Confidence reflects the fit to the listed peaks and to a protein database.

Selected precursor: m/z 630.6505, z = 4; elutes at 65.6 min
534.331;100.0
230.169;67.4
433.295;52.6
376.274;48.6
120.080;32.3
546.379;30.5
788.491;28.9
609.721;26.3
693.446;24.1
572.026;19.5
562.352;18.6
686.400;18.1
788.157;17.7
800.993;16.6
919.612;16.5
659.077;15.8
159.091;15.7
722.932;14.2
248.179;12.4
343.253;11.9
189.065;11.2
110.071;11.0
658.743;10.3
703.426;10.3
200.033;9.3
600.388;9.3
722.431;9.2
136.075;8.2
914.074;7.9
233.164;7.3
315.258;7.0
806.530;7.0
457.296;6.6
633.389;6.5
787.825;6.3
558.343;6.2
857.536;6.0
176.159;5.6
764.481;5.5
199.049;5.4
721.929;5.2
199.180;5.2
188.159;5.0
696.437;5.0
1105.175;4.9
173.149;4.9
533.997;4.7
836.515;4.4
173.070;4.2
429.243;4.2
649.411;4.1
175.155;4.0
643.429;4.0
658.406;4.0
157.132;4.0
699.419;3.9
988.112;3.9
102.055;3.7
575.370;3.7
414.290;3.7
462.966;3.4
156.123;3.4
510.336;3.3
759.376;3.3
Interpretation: [TMT6plex]-LAEK[TMT6plex]EK[TMT6plex]VDLLFLGK[TMT6plex]
P(correct): 99%
Competing matches: -
Formula: C107[13C]16H207N21[15N]4O29; Explained intensity: 62%; Observed mass: 2518.573 Da; Residues whose order the peaks leave open: E3-K6, V7-D8
Peak labels: 102.055 is imm E, 120.080 is imm F, 230.169 is intact tag, 315.258 is a1, 343.253 is b1, 376.274 is y1, 414.290 is b2, 433.295 is y2, 462.966 is b6+++, 534.331 is b8+++, 546.379 is y3, 558.343 is internal AEK[TMT6plex], 572.026 is b9+++, 609.721 is b10+++, 658.743 is b11+++, 659.077 is b11+++ iso1, 693.446 is y4, 696.437 is b12+++, 800.993 is b8++, 806.530 is y5, 857.536 is b9++, 914.074 is b10++, 919.612 is y6

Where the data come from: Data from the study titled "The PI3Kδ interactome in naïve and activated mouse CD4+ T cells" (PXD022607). Material from Mus musculus was analysed. The sample: material: CD4+ T cell blasts; extract: streptavidin affinity purification; mixed: p110δ-AviTag vs control pull-down, unstimulated vs TCR-stimulated. Enzymatic digestion was performed using trypsin. Fragmentation by HCD; spectra measured on Q Exactive Plus.